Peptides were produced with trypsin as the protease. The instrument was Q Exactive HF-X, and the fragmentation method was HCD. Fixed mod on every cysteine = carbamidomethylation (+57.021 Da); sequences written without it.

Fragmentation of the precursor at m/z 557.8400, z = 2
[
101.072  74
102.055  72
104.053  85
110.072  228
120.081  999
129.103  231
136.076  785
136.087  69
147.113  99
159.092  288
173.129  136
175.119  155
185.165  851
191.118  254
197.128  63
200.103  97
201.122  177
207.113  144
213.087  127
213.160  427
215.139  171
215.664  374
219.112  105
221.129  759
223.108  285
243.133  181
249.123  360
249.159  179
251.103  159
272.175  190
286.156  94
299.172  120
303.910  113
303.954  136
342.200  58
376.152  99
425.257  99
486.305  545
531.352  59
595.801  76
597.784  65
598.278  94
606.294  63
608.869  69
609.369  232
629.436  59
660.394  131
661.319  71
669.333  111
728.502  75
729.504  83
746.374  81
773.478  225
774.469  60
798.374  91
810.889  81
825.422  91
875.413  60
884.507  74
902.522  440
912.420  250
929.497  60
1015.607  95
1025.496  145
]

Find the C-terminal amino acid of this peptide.
Lysine [K].

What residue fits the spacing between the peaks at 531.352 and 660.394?
Gap 129.042: glutamate (E), residue mass 129.043.

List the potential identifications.
VLELESLLAK, almost certain

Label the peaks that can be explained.
- imm. E, 102.055
- y1-H2O, 129.103
- y1, 147.113
- a2, 185.165
- y2-NH3, 201.122
- b2, 213.160
- b3, 342.200
- y5, 531.352
- y6, 660.394
- y7, 773.478
- y8-H2O, 884.507
- y8, 902.522
- y9, 1015.607
Probable co-eluting peptide: TFLVWINEEDHLR/3 at m/z 557.96, with y1 175.119, b2 249.123, y5 669.333, y6 798.374, y7 912.420, y8 1025.496